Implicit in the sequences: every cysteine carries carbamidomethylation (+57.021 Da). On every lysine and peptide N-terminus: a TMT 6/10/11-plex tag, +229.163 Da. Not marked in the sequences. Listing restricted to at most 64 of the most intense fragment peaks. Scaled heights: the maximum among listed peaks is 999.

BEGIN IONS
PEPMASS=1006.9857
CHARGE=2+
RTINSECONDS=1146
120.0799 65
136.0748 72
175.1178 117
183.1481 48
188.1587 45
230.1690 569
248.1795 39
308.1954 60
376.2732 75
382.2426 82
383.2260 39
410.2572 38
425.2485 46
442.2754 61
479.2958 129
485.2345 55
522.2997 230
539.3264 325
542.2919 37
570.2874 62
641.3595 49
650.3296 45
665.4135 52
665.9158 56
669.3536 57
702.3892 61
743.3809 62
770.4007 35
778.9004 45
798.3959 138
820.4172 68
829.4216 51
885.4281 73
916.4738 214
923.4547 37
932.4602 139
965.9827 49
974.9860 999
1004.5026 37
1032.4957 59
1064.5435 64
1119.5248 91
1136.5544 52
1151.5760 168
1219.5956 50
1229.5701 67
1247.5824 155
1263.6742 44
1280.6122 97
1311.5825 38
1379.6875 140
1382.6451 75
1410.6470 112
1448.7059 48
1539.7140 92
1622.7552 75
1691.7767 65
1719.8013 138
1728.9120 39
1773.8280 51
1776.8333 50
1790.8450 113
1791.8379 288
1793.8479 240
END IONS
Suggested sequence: PM[+15.9949]CVESFSQYPPLGR (0.80) or P[+15.9949]MCVESFSQYPPLGR (0.15)
The fragments leave the site open.
Peak assignments for the first candidate:
120.0799 Imm-F
136.0748 Imm-Y
175.1178 y1
230.1690 cleaved tag
308.1954 int. PPL
410.2572 b2-64
425.2485 y4-17
442.2754 y4
522.2997 y5-17
539.3264 y5
570.2874 b3-64
669.3536 b4-64
702.3892 y6
798.3959 b5-64
885.4281 b6-64
974.9860 parent-64(2+)
1032.4957 b7-64
1064.5435 y9
1119.5248 b8-64
1151.5760 y10
1247.5824 b9-64
1280.6122 y11
1311.5825 b9
1379.6875 y12
1410.6470 b10-64
1539.7140 y13
1622.7552 y14-64

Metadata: Digest: trypsin. Fragmentation method: HCD.